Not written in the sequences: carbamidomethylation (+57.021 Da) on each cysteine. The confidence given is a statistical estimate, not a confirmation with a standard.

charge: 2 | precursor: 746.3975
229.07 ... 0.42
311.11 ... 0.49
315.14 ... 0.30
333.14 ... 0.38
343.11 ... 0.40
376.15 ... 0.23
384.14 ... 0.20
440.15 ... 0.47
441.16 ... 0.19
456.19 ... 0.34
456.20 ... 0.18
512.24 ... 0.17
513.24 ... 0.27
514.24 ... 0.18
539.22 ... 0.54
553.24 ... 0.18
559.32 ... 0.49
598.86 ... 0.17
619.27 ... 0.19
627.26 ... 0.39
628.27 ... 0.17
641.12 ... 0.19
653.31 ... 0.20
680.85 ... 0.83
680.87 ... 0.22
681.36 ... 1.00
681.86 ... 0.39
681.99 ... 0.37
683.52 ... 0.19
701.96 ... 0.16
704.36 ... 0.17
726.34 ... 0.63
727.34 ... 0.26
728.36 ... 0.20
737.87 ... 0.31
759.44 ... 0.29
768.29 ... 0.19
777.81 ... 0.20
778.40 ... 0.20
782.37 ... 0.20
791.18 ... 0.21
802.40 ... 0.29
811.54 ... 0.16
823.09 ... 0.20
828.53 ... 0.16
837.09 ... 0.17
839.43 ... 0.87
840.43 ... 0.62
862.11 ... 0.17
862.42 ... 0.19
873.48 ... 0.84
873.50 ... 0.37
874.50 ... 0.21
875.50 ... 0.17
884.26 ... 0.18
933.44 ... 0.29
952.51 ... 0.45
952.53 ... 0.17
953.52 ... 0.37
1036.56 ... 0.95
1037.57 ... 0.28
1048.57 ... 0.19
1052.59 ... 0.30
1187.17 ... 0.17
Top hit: MPNIYNSLLIEGK, very high, 99%
Mods: none
Elemental formula: C67H110N16O20S
Calculated mass: 1490.7803 Da
Explained intensity: 32%
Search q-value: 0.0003
Observed mass: 1490.780 Da
Assignments: 333.14 y3, 559.32 y5, 759.44 y7, 873.48 y8, 1036.56 y9, 681.36 y12++, 229.07 b2, 343.11 b3, 456.19 b4, 619.27 b5, 933.44 b8, 802.40 b7-H2O, 315.14 a3, 1037.57 y9 M+1

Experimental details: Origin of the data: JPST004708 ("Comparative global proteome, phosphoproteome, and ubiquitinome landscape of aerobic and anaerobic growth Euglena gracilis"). Sampled organism(s): Euglena gracilis. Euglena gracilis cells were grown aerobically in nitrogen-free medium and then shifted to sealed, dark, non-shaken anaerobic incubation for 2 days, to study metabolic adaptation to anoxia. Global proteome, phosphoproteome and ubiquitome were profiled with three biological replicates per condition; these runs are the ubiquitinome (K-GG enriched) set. Sample conditions: strain: NIES-48; material: cells; treatment: anaerobic (sealed, dark, no shaking, 2 days); medium: nitrogen-free modified Cramer-Myers medium pH 3.5; extract: K-epsilon-GG ubiquitin remnant peptide enrichment; method: timsTOF HT, 60 min gradient, DDA. The proteins underwent trypsin digestion. The fragment scans are low resolution (about ±0.5 m/z).